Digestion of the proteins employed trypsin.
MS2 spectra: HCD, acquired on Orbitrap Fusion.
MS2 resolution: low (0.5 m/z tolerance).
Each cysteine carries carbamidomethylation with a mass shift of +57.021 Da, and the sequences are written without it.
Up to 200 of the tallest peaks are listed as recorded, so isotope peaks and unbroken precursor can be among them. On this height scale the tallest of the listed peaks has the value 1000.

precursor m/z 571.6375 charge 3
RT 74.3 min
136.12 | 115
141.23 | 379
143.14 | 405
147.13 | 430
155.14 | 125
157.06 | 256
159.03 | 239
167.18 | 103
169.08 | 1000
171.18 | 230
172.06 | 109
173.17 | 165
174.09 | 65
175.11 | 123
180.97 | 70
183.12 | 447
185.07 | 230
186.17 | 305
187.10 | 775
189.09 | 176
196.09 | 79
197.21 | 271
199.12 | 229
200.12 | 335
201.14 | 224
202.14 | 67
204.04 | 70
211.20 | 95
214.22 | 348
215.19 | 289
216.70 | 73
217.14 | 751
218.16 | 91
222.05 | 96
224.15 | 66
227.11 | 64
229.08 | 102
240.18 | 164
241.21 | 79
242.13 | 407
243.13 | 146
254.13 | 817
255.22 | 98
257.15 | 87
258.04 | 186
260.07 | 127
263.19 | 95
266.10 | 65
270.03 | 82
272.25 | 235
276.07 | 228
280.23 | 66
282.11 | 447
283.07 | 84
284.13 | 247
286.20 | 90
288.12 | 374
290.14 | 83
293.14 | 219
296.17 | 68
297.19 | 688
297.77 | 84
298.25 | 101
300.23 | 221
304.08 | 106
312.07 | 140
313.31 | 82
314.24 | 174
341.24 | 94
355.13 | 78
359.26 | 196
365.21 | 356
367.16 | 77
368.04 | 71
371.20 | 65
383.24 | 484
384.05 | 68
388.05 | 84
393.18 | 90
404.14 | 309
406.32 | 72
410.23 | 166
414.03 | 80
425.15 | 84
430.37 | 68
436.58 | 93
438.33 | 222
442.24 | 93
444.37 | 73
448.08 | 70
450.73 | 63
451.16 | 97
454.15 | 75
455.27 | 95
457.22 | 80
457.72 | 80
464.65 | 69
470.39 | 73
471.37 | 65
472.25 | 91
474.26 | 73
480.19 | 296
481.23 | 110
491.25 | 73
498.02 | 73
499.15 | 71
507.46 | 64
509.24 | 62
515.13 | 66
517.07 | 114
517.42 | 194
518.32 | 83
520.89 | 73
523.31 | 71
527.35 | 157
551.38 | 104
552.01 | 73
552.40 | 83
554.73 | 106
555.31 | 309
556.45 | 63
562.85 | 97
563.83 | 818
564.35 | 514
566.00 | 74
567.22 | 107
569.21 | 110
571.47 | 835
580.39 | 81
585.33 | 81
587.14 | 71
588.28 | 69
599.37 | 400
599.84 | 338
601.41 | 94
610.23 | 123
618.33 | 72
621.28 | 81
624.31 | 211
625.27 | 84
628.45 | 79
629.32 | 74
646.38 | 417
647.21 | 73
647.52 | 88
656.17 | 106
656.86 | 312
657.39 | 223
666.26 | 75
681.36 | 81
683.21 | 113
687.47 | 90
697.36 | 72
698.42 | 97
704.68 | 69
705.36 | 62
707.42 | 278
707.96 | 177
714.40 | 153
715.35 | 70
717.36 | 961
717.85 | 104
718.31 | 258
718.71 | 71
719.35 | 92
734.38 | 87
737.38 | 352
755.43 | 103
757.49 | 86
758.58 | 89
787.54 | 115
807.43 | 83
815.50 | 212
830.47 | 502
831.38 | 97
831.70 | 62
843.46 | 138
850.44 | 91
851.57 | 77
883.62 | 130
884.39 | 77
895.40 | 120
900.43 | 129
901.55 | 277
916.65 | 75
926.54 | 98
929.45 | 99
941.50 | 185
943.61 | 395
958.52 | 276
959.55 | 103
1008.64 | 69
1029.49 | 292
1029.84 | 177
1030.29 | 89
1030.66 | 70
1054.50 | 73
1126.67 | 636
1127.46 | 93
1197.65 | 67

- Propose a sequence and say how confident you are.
  #1 EGITDAPAQIAELKEK: almost certain

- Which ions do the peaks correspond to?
  147.13 (y1), 169.08 (b2-H2O), 187.10 (b2), 276.07 (y2), 282.11 (b3-H2O), 300.23 (b3), 383.24 (b4-H2O), 384.05 (b4-H2O iso1), 404.14 (y3), 442.24 (b9++), 517.42 (y4), 518.32 (y4 iso1), 563.83 (y10++), 599.37 (y11++), 628.45 (y5-H2O), 646.38 (y5), 647.21 (y5 iso1), 656.86 (y12++), 707.42 (y13++), 717.36 (y6), 830.47 (y7), 831.38 (y7 iso1), 958.52 (y8), 959.55 (y8 iso1), 1126.67 (y10), 1197.65 (y11)

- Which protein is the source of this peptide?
  Aconitate hydratase B (AB1Y20_016560, A0AB34IB11), residues 239 to 254.

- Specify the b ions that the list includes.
  b2, b3 and b9.

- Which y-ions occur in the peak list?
  y1, y2, y3, y4, y5, y6, y7, y8, y10, y11, y12 and y13.